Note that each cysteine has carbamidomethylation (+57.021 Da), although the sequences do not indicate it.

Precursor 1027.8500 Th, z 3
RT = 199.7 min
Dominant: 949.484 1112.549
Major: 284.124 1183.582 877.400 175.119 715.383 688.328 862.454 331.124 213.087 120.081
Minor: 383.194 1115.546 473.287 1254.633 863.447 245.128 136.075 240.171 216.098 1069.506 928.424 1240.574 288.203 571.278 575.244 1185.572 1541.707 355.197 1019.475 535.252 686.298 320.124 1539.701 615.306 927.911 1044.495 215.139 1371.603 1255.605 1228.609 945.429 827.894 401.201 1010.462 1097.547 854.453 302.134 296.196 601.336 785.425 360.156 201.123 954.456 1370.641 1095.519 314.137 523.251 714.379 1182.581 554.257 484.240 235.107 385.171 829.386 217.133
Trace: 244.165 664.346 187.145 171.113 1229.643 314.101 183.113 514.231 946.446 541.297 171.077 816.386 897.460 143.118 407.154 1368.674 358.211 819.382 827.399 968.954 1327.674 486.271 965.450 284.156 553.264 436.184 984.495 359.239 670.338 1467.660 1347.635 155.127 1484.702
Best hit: TNDPFIQEVALVTLGN[+0.9840]NAAYSFNQNAIR (confidence 45%) / TNDPFIQEVALVTLGNNAAYSFNQNAIR at M+1 (confidence 40%) / TNDPFIQEVALVTLGNN[+0.9840]AAYSFNQNAIR (confidence 10%)
Fragment matches, assuming the first: F immonium at 120.081, Y immonium at 136.075, internal VA-CO at 143.118, internal VA at 171.113, y1 at 175.119, internal VT-H2O at 183.113, internal TL-CO at 187.145, internal VT at 201.123, internal DP at 213.087, internal TL at 215.139, b2 at 216.098, internal PF-CO at 217.133, internal AY at 235.107, internal PF at 245.128, y2 at 288.203, b3-NH3 at 314.101, b3 at 331.124, internal PFI at 358.211, y3 at 359.239, internal DPF at 360.156, y4 at 473.287, internal PFIQ at 486.271, b5 at 575.244, y5 at 601.336, b6 at 688.328, internal PFIQEV at 714.379, y6 at 715.383, b7 at 816.386, y15++ at 827.399, y7 at 862.454, b8 at 945.429, y8 at 949.484, b9 at 1044.495, y9-NH3 at 1095.519, y9 at 1112.549, b10 at 1115.546, y10 at 1183.582, b11 at 1228.609, y11 at 1254.633, b12 at 1327.674, y12 at 1368.674

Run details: The sample analysed here came from Homo sapiens. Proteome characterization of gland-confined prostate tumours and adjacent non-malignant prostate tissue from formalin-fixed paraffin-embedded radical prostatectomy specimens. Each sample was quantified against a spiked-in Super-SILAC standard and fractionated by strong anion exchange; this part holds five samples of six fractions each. Sample details: material: prostate tissue, formalin-fixed paraffin-embedded; method: Super-SILAC spike-in standard, SAX fractionation, Q Exactive; extract: whole cell protein extract, FASP digest. Proteins were cut into peptides with trypsin. The data were collected using HCD fragmentation.